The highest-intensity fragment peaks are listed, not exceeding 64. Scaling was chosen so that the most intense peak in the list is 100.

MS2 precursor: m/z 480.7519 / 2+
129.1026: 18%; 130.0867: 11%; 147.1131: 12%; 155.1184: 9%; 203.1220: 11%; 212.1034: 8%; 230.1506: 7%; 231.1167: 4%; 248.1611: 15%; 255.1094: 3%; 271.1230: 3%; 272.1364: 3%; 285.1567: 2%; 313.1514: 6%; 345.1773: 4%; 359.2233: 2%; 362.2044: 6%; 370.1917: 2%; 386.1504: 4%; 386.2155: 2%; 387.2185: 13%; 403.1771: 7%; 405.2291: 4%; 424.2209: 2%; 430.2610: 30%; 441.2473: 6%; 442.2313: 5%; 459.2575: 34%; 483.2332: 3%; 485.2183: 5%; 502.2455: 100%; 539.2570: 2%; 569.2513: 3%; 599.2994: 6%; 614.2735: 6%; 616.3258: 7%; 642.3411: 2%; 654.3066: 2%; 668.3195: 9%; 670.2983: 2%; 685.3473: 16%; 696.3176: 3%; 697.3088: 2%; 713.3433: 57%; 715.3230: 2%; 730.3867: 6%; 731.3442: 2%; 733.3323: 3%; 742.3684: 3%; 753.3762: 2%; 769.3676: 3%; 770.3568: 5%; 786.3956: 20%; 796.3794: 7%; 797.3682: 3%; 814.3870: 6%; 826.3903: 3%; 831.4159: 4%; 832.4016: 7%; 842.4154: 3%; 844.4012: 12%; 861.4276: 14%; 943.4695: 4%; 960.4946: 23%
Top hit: VMRDPNTK
Confidence: 99%
Runners-up: none
Calculated mass: 959.4859 Da; Intensity explained: 77%; Backbone bonds with an ion: 7 of 7; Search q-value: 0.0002; Order not shown by the fragments: none
Fragment matches:
129.1026: 18% y1-H2O; 130.0867: 11% y1-NH3; 147.1131: 12% y1; 155.1184: 9% n/a; 203.1220: 11% a2; 212.1034: 8% internal PN; 230.1506: 7% y2-H2O; 231.1167: 4% b2; 248.1611: 15% y2; 255.1094: 3% n/a; 271.1230: 3% n/a; 272.1364: 3% internal RD; 285.1567: 2% n/a; 313.1514: 6% internal PNT; 345.1773: 4% y3-NH3; 359.2233: 2% a3; 362.2044: 6% y3; 370.1917: 2% b3-NH3; 386.1504: 4% n/a; 386.2155: 2% n/a; 387.2185: 13% b3; 403.1771: 7% internal MRD; 405.2291: 4% n/a; 424.2209: 2% n/a; 430.2610: 30% n/a; 441.2473: 6% y4-H2O; 442.2313: 5% y4-NH3; 459.2575: 34% y4; 483.2332: 3% internal RDPN; 485.2183: 5% b4-NH3; 502.2455: 100% b4; 539.2570: 2% n/a; 569.2513: 3% n/a; 599.2994: 6% b5; 614.2735: 6% n/a; 616.3258: 7% n/a; 642.3411: 2% n/a; 654.3066: 2% n/a; 668.3195: 9% n/a; 670.2983: 2% n/a; 685.3473: 16% a6; 696.3176: 3% b6-NH3; 697.3088: 2% n/a; 713.3433: 57% b6; 715.3230: 2% n/a; 730.3867: 6% y6; 731.3442: 2% n/a; 733.3323: 3% n/a; 742.3684: 3% n/a; 753.3762: 2% n/a; 769.3676: 3% n/a; 770.3568: 5% n/a; 786.3956: 20% a7; 796.3794: 7% b7-H2O; 797.3682: 3% b7-NH3; 814.3870: 6% b7; 826.3903: 3% n/a; 831.4159: 4% n/a; 832.4016: 7% n/a; 842.4154: 3% n/a; 844.4012: 12% y7-NH3; 861.4276: 14% y7; 943.4695: 4% n/a; 960.4946: 23% prec

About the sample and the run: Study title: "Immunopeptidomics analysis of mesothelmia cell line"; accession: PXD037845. Sample source (organism): Homo sapiens. These are peptides measured without any protease digest. MS instrument: Orbitrap Fusion.